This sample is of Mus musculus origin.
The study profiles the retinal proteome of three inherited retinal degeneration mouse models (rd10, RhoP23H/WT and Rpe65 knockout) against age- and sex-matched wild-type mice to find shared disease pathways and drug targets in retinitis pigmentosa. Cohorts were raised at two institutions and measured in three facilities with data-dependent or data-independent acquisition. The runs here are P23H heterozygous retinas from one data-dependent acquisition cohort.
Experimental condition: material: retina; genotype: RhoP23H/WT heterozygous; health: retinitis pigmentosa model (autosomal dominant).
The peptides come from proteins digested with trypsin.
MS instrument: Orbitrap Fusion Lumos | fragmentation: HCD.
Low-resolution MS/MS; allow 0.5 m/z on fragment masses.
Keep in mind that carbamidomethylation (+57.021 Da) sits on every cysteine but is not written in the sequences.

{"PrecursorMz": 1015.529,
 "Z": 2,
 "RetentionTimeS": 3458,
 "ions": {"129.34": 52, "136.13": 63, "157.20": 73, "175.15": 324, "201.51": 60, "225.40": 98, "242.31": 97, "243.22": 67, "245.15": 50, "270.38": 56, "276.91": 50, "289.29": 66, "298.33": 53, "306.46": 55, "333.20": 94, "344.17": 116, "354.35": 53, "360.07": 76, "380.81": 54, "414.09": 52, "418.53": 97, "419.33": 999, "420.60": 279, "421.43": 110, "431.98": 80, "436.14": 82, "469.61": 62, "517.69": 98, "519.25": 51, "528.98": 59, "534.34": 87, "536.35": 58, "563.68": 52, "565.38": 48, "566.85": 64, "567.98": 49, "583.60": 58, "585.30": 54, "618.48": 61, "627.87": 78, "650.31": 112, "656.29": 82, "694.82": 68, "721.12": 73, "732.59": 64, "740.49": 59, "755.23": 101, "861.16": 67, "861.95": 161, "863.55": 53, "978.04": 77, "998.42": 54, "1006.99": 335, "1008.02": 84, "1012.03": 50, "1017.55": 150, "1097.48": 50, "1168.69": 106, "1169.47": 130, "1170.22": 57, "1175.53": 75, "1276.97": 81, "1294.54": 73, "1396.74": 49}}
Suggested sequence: RLQQTQAQVDEVVDIMR via the M+1 peak
How sure: highly likely
Formula: C84H145N27O29S; Monoisotopic mass: 2028.0422 Da; Share of listed intensity explained: 36%; Bonds covered: 7 of 16; From protein: Vesicle-associated membrane protein 2 (Vamp2, P63044); Position in protein: 31-47; Species: Mus musculus; Residues the ladder does not order: R1-L2, Q3-D10, I15-M16
Fragment assignments: {"y3": 419.33, "parent-NH3++": 1006.99, "y1": 175.15, "b10": 1168.69, "a2": 242.31, "y4": 534.34, "y1-H2O": 157.20, "y2-NH3": 289.29, "y6": 732.59, "b2": 270.38, "b12": 1396.74}